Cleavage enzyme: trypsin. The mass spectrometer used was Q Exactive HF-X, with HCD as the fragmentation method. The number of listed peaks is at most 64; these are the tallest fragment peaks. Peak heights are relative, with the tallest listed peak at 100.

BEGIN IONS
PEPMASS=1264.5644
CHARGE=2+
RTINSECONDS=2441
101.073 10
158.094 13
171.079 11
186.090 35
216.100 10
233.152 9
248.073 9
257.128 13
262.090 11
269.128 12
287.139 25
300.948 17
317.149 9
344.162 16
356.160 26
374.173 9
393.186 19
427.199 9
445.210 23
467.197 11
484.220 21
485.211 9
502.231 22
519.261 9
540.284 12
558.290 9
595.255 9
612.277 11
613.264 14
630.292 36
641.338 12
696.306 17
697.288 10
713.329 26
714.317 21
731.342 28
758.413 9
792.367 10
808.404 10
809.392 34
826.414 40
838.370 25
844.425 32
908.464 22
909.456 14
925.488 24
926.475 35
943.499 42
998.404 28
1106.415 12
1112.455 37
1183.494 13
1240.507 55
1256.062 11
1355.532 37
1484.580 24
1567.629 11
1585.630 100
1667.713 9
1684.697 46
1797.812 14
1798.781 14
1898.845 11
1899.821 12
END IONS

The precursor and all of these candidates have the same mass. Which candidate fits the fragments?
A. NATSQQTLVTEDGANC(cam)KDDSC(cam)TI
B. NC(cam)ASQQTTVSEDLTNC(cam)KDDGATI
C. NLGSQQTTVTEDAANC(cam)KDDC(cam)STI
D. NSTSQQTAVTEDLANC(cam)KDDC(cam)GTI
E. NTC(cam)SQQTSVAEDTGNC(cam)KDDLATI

Best fit: A

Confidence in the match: 99%
Fragment ions:
233.152	y2
393.186	y3
838.370	y7
998.404	y8
1112.455	y9
1183.494	y10
1240.507	y11
1355.532	y12
1484.580	y13
1585.630	y14
1684.697	y15
1898.845	y17
186.090	b2
287.139	b3
374.173	b4
502.231	b5
630.292	b6
731.342	b7
844.425	b8
943.499	b9
1567.629	y14-H2O
269.128	b3-H2O
356.160	b4-H2O
484.220	b5-H2O
612.277	b6-H2O
613.264	b6-NH3
713.329	b7-H2O
714.317	b7-NH3
826.414	b8-H2O
925.488	b9-H2O
926.475	b9-NH3
158.094	a2
1256.062	precursor-NH3++
216.100	int SQ
248.073	int SC(cam)
257.128	int QQ
262.090	int C(cam)T
317.149	int TSQ
344.162	int SQQ
445.210	int TSQQ
101.073	Q immonium